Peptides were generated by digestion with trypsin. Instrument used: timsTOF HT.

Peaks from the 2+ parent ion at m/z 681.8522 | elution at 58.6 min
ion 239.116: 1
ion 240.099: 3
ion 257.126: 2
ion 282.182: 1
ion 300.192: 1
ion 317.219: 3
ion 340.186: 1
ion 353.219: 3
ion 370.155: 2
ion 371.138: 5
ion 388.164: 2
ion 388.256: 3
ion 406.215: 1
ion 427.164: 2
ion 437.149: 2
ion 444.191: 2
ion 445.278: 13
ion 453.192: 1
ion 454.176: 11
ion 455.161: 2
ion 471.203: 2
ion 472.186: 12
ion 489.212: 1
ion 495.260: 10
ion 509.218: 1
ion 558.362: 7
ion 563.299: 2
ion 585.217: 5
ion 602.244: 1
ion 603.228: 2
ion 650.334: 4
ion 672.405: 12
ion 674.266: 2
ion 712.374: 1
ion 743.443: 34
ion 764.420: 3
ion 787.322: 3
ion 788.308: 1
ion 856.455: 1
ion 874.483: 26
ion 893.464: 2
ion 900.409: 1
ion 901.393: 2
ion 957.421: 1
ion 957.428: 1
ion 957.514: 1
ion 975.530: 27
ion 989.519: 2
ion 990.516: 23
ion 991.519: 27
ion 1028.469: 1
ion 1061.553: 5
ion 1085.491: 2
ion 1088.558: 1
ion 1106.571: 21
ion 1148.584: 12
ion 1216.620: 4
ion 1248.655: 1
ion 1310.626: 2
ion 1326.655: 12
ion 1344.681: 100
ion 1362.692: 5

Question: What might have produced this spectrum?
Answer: QQMTMANIGAGLK, 0.99

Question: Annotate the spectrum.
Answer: 317.219 = y3, 388.256 = y4, 445.278 = y5, 558.362 = y6, 672.405 = y7, 743.443 = y8, 874.483 = y9, 975.530 = y10, 1106.571 = y11, 257.126 = b2, 388.164 = b3, 489.212 = b4, 300.192 = y3-NH3, 957.514 = y10-H2O, 1088.558 = y11-H2O, 1216.620 = y12-H2O, 239.116 = b2-H2O, 240.099 = b2-NH3, 370.155 = b3-H2O, 371.138 = b3-NH3, 471.203 = b4-H2O, 472.186 = b4-NH3, 602.244 = b5-H2O, 603.228 = b5-NH3, 674.266 = b6-NH3, 787.322 = b7-H2O, 788.308 = b7-NH3, 900.409 = b8-H2O, 901.393 = b8-NH3, 957.428 = b9-H2O, 1028.469 = b10-H2O, 1085.491 = b11-H2O, 1362.692 = precursor

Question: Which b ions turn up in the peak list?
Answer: b2, b3 and b4.